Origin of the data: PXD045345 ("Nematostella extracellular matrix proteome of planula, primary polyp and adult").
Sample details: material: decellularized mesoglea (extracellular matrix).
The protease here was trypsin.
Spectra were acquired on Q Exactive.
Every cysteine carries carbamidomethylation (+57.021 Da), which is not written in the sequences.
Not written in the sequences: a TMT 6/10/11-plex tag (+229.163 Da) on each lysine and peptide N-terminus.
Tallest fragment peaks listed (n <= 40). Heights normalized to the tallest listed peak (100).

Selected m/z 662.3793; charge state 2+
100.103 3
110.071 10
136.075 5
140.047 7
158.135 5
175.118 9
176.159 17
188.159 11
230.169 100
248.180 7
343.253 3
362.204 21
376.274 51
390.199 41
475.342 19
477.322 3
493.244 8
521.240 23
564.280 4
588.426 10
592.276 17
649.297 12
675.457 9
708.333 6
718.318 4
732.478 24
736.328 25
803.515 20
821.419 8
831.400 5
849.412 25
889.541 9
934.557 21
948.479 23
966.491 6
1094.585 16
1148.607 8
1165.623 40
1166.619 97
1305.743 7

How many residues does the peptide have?
Residue count: 8.

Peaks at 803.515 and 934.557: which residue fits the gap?
Gap of 131.042 observed, consistent with residue mass 131.040 for methionine (M).

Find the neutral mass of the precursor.
M = (m/z − 1.00728) × 2 = 1322.744 Da.

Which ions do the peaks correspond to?
376.274 y1, 475.342 y2, 588.426 y3, 675.457 y4, 732.478 y5, 803.515 y6, 934.557 y7, 390.199 b1, 521.240 b2, 592.276 b3, 649.297 b4, 736.328 b5, 849.412 b6, 948.479 b7, 718.318 b5-H2O, 831.400 b6-H2O, 362.204 a1, 493.244 a2, 564.280 a3, 708.333 a5, 821.419 a6, 230.169 cleaved tag

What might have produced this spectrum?
CMAGSLVK 99%

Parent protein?
PDZ domain-containing protein (NEMVEDRAFT_v1g101975, A7S2D9), residues 243 to 250.

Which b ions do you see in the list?
b1, b2, b3, b4, b5, b6 and b7.

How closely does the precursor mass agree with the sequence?
Taking 662.3801 as the calculated m/z, the error equals -1.2 ppm.

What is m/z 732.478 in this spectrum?
Identity of m/z 732.478: y5 - the last 5 residues (GSLVK), charge 1+.